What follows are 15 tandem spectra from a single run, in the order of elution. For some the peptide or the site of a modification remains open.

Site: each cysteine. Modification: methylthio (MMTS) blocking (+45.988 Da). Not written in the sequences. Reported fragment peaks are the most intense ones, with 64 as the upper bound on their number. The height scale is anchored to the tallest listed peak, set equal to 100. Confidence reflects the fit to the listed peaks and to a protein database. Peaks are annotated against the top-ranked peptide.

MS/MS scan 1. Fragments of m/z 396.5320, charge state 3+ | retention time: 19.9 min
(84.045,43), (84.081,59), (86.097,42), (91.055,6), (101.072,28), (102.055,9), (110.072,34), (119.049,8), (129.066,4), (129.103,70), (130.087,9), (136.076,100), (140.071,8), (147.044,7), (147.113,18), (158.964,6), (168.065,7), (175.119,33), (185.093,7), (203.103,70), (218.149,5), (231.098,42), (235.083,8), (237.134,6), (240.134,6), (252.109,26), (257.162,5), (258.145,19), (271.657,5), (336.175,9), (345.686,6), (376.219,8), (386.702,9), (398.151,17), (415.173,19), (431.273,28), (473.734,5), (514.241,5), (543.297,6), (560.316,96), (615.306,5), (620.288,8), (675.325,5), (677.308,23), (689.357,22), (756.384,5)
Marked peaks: no assignments
Best hit: not identified

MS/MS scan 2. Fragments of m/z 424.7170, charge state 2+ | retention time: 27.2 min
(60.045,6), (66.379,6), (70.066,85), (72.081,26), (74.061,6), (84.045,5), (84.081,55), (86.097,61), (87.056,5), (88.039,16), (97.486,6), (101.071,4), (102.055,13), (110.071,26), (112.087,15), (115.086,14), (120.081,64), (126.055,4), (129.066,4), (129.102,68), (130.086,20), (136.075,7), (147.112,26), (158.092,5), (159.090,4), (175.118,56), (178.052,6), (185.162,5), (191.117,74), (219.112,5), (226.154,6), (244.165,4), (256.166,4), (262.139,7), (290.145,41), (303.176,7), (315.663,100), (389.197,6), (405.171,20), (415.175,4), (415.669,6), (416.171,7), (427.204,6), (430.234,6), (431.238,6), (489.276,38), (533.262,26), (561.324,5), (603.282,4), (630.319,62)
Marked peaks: 175.12 -> y1 +R; 290.15 -> y2 +D; 405.17 -> y3 +D; 533.26 -> y4 +K; 630.32 -> y5 +P; 315.66 -> y5²⁺; 389.20 -> y6²⁺ +F; 219.11 -> b2 +AF; 158.09 -> y1-NH3; 191.12 -> a2; 226.15 -> PK internal; 70.07 -> imm(P); 84.08 -> imm(K-NH3); 88.04 -> imm(D); 112.09 -> imm(R-NH3); 120.08 -> imm(F)
Best hit: AFPKDDR
How sure: 0.95
Calculated mass: 847.4188 Da
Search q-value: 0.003
Order taken from the database: none

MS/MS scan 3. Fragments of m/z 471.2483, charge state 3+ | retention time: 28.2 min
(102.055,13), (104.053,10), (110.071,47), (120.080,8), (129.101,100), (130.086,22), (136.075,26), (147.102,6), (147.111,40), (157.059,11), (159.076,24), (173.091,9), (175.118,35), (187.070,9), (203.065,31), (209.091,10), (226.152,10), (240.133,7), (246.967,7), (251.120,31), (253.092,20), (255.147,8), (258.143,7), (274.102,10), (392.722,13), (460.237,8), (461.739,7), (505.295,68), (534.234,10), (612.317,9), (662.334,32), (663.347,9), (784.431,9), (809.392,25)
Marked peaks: 175.12 -> y1 +R; 784.43 -> y6; 392.72 -> y6²⁺; 505.30 -> y8²⁺ +PK; 203.07 -> b2 +SD; 274.10 -> b3 +A; 102.06 -> imm(E)
Best hit: SDAEPKPIENRR
How sure: 0.75

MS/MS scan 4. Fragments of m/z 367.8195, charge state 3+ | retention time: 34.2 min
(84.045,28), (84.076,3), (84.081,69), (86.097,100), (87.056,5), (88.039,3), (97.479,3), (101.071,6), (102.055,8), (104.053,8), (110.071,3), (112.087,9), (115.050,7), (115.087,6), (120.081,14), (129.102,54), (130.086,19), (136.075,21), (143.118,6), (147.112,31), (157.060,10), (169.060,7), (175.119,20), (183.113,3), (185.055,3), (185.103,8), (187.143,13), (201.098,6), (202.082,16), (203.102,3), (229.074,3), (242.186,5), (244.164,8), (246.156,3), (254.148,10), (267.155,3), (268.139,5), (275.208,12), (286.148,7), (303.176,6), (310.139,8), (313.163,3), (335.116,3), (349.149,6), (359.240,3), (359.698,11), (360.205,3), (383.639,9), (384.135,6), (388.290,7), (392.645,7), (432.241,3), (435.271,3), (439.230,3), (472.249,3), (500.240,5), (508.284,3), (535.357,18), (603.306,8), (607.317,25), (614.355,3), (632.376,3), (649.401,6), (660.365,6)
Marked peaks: no assignments
Best hit: no confident match

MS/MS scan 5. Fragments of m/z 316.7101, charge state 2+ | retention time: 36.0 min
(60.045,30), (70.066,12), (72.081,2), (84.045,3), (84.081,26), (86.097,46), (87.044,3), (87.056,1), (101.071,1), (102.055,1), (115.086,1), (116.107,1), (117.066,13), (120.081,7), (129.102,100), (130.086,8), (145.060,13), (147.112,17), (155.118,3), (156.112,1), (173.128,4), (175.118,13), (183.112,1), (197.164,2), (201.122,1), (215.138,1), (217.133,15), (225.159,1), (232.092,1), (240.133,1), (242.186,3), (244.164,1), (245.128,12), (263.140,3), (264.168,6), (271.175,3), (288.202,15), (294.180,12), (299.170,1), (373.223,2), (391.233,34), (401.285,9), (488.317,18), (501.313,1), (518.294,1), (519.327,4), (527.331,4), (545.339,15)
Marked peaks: no assignments
Best hit: unassigned

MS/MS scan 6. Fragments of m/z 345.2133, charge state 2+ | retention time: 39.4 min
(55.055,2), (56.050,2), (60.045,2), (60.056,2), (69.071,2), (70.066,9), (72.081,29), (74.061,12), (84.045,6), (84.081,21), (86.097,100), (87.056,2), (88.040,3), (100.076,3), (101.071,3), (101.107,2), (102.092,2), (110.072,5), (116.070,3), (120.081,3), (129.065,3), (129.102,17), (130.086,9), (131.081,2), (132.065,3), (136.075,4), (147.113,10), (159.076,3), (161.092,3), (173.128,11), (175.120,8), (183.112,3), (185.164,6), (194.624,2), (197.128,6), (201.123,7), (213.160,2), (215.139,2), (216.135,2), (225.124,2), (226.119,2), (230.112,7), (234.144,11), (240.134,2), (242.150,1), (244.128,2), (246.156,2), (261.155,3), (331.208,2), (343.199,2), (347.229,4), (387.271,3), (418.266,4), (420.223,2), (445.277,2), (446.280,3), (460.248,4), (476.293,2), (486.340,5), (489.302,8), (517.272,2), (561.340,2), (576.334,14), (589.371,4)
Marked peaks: 147.11 -> y1 +K; 234.14 -> y2 +S; 347.23 -> y3 +L; 418.27 -> y4 +A; 489.30 -> y5 +A; 576.33 -> y6 +S; 201.12 -> b2 +LS; 343.20 -> b4 +AA; 129.10 -> y1-H2O; 130.09 -> y1-NH3; 216.14 -> y2-H2O; 183.11 -> b2-H2O; 173.13 -> a2; 131.08 -> SA-CO internal; 159.08 -> SA internal; 230.11 -> SAA internal; 60.05 -> imm(S); 84.08 -> imm(K-NH3); 86.10 -> imm(L/I); 101.11 -> imm(K)
Best hit: LSAALSK
How sure: 0.95
Calculated mass: 688.4119 Da
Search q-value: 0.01
Order taken from the database: none

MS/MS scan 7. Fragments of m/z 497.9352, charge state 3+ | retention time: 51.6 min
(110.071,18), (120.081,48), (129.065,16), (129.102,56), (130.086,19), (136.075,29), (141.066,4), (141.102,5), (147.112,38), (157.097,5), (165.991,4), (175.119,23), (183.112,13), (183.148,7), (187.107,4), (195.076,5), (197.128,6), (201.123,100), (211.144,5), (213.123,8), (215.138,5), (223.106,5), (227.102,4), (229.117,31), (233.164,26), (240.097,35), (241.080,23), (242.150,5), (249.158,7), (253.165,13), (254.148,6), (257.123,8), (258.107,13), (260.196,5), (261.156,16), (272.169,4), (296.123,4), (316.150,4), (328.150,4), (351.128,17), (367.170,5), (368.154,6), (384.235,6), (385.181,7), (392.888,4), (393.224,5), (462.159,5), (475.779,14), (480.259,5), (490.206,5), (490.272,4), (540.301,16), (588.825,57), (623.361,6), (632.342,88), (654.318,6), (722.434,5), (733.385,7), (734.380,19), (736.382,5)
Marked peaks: 147.11 -> y1 +K; 261.16 -> y2 +N; 588.83 -> y9²⁺; 392.89 -> y9³⁺; 201.12 -> b2 +IS; 316.15 -> b3 +D; 129.10 -> y1-H2O; 130.09 -> y1-NH3; 183.11 -> b2-H2O; 120.08 -> imm(F); 393.22 -> y9³⁺ iso1
Best hit: ISDEVRRDFLNK
How sure: 0.55

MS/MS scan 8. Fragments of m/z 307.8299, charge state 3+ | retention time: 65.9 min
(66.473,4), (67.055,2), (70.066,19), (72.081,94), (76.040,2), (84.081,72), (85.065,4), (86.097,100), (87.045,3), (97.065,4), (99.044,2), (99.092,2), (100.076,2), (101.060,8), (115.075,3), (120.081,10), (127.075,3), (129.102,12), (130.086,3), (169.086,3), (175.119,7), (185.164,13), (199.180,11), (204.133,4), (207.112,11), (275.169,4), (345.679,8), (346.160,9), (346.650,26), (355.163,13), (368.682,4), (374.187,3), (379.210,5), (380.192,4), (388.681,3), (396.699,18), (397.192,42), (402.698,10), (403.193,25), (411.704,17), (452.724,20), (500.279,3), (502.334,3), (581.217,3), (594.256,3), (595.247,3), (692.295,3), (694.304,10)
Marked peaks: no assignments
Best hit: unassigned

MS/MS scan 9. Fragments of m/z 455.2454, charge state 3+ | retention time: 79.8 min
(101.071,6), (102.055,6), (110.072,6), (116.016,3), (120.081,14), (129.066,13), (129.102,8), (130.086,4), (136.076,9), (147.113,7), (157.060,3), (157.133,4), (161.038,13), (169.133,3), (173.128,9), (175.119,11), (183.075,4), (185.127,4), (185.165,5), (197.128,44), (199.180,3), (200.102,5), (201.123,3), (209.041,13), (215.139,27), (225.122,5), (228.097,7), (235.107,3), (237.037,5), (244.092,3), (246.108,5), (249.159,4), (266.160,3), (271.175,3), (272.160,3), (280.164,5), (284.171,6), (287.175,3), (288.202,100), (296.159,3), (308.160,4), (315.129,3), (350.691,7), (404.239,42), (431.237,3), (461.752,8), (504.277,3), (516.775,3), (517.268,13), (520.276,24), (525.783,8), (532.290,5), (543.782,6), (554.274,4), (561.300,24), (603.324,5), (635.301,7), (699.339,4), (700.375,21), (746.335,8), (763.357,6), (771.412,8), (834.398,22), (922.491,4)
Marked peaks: no assignments
Best hit: unknown
Part of the spectrum fits: SCSSALAPATFHK/3 at m/z 455.88, with 147.11 -> y1; 237.04 -> b2; 284.17 -> y2; 431.24 -> y3; 532.29 -> y4; 603.32 -> y5; 700.38 -> y6; 771.41 -> y7

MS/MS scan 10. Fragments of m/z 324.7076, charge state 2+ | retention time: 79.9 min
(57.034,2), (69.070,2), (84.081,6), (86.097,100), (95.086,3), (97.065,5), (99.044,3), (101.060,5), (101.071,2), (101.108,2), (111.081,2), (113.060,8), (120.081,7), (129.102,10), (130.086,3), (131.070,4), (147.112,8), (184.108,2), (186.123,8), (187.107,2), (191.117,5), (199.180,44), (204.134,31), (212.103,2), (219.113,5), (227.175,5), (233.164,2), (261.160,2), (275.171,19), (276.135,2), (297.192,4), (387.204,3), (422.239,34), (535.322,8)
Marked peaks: no assignments
Best hit: no peptide assigned

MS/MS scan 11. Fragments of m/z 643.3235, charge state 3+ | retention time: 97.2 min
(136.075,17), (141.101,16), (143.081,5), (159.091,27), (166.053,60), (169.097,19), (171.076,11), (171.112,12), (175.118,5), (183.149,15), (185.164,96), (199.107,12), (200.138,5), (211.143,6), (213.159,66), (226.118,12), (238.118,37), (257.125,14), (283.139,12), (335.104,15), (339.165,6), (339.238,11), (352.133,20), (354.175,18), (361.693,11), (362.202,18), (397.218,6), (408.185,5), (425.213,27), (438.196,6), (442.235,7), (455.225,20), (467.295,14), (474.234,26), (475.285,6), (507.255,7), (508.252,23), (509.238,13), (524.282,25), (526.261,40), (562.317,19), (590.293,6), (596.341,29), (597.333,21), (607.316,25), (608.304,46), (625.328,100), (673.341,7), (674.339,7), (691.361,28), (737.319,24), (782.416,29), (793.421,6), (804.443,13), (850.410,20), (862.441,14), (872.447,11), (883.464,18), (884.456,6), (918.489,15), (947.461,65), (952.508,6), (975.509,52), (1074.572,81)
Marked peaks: no assignments
Best hit: no reliable match
Part of the spectrum fits: IVVGNIESITNK/2 at m/z 643.87, with 213.16 -> b2; 362.20 -> y3; 475.29 -> y4; 562.32 -> y5; 691.36 -> y6; 804.44 -> y7; 918.49 -> y8; 975.51 -> y9; 1074.57 -> y10

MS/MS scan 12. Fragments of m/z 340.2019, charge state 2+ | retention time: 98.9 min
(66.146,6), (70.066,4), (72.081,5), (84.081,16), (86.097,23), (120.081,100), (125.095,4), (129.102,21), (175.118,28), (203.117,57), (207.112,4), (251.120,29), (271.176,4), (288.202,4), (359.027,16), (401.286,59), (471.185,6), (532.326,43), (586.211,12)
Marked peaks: no assignments
Best hit: no confident match

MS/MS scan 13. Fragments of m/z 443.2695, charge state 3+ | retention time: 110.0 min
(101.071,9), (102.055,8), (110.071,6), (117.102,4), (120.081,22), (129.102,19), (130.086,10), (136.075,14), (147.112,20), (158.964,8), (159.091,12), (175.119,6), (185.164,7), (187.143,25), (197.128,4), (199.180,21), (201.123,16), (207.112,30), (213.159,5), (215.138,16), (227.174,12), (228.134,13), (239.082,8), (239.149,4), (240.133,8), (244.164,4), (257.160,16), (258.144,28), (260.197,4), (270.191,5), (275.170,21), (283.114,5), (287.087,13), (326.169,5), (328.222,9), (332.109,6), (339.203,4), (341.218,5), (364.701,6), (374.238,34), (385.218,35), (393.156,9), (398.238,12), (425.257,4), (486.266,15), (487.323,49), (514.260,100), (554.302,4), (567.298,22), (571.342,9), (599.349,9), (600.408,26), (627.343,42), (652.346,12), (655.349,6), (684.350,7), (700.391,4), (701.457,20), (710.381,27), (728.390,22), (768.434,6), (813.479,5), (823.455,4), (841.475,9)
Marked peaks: no assignments
Best hit: not identified

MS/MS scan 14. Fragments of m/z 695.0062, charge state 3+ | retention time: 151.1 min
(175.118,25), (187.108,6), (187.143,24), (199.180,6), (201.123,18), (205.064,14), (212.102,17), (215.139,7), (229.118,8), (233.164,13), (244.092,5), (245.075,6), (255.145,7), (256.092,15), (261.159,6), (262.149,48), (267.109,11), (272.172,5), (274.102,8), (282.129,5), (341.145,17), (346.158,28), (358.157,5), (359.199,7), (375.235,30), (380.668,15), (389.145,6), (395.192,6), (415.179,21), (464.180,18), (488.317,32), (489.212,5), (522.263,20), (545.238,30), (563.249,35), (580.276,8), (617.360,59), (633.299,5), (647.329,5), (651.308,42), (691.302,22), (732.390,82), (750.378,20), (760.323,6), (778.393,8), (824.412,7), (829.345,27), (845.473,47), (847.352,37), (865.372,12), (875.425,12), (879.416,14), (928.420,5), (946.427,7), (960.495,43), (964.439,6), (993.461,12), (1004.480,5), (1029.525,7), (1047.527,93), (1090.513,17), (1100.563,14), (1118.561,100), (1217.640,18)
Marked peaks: no assignments
Best hit: no peptide assigned

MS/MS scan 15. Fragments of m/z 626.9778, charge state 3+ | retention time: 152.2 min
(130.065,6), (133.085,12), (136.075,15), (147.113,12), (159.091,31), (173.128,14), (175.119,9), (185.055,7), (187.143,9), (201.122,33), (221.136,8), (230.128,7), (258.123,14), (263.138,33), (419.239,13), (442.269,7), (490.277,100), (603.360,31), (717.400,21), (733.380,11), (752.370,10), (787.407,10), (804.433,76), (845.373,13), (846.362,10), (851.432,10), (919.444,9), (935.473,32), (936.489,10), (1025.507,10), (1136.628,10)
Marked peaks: no assignments
Best hit: unidentified

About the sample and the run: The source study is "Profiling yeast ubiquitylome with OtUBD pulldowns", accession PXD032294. Sample source (organism): Saccharomyces cerevisiae. Sample conditions: material: whole cell lysate, affinity pulldown eluate; medium: YPD; time: mid-exponential phase. Digested with trypsin. Acquisition was done on Q Exactive.